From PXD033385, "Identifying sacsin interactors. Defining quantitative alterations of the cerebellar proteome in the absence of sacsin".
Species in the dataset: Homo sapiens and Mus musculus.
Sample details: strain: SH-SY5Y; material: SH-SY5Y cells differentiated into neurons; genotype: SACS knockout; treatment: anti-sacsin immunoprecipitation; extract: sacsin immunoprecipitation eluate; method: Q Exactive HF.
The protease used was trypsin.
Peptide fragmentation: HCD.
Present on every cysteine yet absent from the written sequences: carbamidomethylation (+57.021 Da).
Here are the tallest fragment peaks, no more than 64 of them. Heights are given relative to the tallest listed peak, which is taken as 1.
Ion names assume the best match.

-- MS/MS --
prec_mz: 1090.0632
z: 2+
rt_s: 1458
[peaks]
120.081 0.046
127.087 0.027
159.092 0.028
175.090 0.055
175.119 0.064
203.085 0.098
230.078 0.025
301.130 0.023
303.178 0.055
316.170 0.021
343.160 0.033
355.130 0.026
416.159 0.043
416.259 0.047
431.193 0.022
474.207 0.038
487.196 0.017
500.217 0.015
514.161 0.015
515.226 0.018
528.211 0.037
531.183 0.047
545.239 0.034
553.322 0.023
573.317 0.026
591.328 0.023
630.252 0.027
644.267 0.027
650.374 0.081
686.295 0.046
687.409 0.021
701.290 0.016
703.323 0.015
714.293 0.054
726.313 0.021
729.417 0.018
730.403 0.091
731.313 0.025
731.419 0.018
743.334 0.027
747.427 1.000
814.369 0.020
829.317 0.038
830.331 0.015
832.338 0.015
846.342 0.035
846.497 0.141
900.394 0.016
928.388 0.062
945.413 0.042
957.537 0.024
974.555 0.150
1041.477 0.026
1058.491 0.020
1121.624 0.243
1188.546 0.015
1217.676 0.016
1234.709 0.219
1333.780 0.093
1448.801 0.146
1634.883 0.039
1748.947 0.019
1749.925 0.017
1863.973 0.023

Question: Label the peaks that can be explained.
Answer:
| m/z | ion |
|---|---|
| 747.427 | y6 |
| 1121.624 | y9 |
| 1234.709 | y10 |
| 974.555 | y8 |
| 1448.801 | y12 |
| 846.497 | y7 |
| 203.085 | b2 |
| 1333.780 | y11 |
| 730.403 | y6-NH3 |
| 650.374 | y5 |
| 175.119 | y1 |
| 928.388 | b8-NH3 |
| 175.090 | a2 |
| 303.178 | y2 |
| 714.293 | b6-NH3 |
| 416.259 | y3 |
| 531.183 | internal-DNWD |
| 120.081 | imm. F |
| 416.159 | internal-DNW |
| 945.413 | b8 |
| 1634.883 | y13 |
| 829.317 | b7-NH3 |
| 528.211 | b5-NH3 |
| 846.342 | b7 |
| 545.239 | b5 |
| 343.160 | internal-IDN |
| 159.092 | imm. W |
| 1041.477 | b9-NH3 |
| 573.317 | internal-PPHIQ |
| 731.313 | b6 |
| 230.078 | internal-DN |
| 957.537 | y8-NH3 |
| 553.322 | y4 |
| 301.130 | internal-NW |
| 431.193 | b4 |
| 316.170 | b3 |
| 1058.491 | b9 |
| 515.226 | internal-NWDV |
| 1217.676 | y10-NH3 |
| 703.323 | a6 |
| 1188.546 | b10-NH3 |

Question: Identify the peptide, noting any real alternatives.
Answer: AMIDNWDVLFQVPPHIQR
How sure: 0.99